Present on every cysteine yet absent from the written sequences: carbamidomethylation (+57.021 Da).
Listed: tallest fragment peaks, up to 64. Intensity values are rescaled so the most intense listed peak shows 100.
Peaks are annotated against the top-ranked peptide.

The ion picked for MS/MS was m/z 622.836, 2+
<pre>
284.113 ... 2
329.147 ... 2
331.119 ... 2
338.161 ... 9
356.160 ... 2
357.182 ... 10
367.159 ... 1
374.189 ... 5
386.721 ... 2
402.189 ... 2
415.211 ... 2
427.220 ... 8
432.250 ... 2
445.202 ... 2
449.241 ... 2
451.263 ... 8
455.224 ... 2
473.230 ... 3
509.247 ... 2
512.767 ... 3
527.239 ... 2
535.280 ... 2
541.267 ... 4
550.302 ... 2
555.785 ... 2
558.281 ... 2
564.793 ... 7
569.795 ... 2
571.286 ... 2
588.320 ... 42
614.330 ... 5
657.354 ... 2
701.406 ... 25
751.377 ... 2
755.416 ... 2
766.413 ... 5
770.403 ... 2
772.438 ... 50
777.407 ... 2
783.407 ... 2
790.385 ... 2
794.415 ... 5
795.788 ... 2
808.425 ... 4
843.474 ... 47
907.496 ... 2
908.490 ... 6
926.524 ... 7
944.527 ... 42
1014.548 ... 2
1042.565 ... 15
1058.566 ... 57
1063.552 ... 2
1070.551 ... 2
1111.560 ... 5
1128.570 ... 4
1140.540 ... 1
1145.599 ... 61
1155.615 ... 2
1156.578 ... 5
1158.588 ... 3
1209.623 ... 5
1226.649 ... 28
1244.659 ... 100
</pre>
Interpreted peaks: 451.263 y3 | 588.320 y4 | 701.406 y5 | 772.438 y6 | 386.721 y6^2+ | 843.474 y7 | 944.527 y8 | 1058.566 y9 | 1145.599 y10 | 402.189 b4 | 473.230 b5 | 657.354 b7 | 794.415 b8 | 907.496 b9 | 1070.551 b10 | 571.286 y4-17 | 755.416 y6-17 | 926.524 y8-18 | 1128.570 y10-17 | 564.793 y10-17^2+ | 455.224 b5-18 | 527.239 b6-17 | 766.413 a8 | 1042.565 a10 | 614.330 p-17^2+ | 1244.659 p
Candidate: VSNTAALHLYR - high, 99%
Elemental formula: C55H89N17O16
Calculated monoisotopic mass: 1243.6673 Da
Explained intensity: 78%
Cleavages seen: 10 of 10
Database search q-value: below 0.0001
Protein: N-acetyltransferase domain-containing protein (PDIGIT_LOCUS11078, A0A9W4UJU6)
Protein positions: 123-133
Precursor neutral mass: 1243.657 Da
Order not fixed by the main ion series: none

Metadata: Sample source (organism): Periconia digitata. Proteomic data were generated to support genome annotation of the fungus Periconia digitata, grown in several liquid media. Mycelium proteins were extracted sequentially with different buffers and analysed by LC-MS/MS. Experimental condition: strain: Y3 (CNCM I-4278); material: mycelium. For digestion, trypsin was used. MS/MS acquired on timsTOF Pro.